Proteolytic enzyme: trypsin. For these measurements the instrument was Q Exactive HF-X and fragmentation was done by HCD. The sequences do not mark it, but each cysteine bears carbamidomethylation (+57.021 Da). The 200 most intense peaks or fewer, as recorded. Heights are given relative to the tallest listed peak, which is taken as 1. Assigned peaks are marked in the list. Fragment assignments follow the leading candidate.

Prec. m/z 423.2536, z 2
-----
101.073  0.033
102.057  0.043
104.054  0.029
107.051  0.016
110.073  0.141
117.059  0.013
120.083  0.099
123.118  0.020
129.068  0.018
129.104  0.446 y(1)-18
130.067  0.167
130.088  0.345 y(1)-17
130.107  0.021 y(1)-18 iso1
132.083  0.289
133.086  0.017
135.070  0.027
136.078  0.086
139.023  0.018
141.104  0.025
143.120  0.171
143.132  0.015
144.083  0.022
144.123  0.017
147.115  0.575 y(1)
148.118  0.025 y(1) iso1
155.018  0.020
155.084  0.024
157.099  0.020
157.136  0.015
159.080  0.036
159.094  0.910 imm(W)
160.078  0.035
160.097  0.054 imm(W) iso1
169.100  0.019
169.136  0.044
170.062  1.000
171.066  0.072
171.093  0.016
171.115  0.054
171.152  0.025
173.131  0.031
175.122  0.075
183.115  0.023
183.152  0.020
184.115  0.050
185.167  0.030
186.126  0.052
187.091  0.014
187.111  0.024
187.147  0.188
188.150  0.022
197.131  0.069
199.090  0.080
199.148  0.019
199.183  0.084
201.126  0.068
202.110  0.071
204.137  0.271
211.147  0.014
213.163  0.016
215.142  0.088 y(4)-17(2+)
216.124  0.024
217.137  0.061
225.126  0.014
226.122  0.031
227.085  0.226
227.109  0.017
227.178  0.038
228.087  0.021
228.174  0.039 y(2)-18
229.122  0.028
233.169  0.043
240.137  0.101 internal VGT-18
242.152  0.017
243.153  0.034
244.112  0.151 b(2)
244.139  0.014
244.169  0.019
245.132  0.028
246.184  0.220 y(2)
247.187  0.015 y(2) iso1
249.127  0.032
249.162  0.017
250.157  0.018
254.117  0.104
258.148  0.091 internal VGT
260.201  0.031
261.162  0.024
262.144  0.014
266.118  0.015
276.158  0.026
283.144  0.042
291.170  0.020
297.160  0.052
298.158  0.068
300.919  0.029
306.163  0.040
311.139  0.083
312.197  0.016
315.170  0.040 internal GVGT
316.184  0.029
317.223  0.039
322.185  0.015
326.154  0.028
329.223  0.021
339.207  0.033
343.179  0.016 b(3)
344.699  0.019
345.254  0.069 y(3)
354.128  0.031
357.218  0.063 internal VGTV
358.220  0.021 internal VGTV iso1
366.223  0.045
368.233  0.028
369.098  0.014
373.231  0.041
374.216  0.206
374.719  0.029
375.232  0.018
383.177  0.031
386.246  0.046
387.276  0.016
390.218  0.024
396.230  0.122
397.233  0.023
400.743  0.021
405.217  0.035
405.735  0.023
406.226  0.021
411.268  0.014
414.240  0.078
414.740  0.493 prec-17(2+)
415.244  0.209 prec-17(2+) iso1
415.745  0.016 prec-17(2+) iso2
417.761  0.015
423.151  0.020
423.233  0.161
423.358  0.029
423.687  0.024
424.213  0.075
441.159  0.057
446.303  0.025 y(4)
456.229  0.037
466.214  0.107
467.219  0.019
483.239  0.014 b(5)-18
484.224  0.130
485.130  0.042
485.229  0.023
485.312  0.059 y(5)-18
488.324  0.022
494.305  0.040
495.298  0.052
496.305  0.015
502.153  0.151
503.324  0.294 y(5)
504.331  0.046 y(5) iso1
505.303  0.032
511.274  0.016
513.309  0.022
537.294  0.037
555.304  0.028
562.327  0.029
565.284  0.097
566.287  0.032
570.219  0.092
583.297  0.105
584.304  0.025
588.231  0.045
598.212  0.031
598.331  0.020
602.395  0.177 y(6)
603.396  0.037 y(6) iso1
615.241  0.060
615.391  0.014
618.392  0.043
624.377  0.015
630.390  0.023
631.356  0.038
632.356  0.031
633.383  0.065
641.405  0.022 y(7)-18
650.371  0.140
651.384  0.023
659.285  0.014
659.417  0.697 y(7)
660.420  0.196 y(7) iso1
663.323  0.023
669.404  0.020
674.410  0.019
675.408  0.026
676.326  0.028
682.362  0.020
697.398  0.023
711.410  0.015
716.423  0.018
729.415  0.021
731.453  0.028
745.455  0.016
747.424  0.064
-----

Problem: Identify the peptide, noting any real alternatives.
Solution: WGVGTVVK
ID confidence: 99%

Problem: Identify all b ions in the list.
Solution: b2 and b3.